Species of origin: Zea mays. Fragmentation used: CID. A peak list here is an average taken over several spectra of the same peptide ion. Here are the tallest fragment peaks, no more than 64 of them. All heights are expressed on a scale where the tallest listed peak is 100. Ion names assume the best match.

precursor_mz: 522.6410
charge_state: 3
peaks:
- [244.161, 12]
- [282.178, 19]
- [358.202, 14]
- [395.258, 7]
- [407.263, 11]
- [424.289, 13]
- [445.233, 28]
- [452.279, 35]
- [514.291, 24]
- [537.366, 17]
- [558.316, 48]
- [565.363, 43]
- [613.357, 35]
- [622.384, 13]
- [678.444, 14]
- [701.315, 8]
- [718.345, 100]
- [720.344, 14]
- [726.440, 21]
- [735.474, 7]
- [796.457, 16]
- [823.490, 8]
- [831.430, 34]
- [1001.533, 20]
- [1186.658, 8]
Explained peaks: [(244.161, "y2 +PK"), (358.202, "y3 +N"), (445.233, "y4 +S"), (558.316, "y5 +I"), (718.345, "y6 +C[+57.0215]"), (831.430, "y7 +L"), (1001.533, "y9 +GI"), (452.279, "b5"), (565.363, "b6 +L"), (622.384, "b7 +G"), (735.474, "b8 +I"), (701.315, "y6-NH3"), (424.289, "a5"), (537.366, "a6"), (282.178, "internal PLA"), (395.258, "internal PLAL")]
Interpretation: AVPLALGILC[+57.0215]ISNPK
Match confidence: 0.99
Elemental formula: C71H124N18O19S | Matched intensity: 73% | Bonds covered: 9 of 14 | Residues whose order the peaks leave open: A1-A5, P14-K15